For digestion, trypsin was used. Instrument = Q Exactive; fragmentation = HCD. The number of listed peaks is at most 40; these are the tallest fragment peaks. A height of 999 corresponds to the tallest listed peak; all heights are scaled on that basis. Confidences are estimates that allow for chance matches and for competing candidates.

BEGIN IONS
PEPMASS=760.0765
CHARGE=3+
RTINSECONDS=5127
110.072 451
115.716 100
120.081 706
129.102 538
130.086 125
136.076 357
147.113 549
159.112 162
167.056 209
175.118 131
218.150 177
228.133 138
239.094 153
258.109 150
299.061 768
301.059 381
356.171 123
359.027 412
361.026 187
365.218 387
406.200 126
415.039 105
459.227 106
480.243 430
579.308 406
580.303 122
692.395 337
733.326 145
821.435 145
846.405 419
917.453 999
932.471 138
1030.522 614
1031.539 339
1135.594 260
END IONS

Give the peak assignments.
y1 +K 147.113
y2 +A 218.150
y3 +F 365.218
y4 +D 480.243
y5 +V 579.308
y6 +I 692.395
y7 +E 821.435
y10 +SVQ 1135.594
b3 +FAH 356.171
b6 +FTE 733.326
b7 +L 846.405
b8 +A 917.453
b8^2+ 459.227
b9 +I 1030.522
y1-H2O 129.102
y1-NH3 130.086
y8-NH3 932.471
y9-NH3 1031.539
internal VQ 228.133
internal QE 258.109
imm. H 110.072
imm. F 120.081

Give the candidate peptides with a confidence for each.
FAHFTELAIISVQEIVDFAK
Probability: 0.99

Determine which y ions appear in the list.
y1, y2, y3, y4, y5, y6, y7 and y10.

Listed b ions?
b3, b6, b7, b8 and b9.

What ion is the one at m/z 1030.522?
The identity of the m/z 1030.522 peak is b9: the first 9 residues (FAHFTELAI), charge 1+.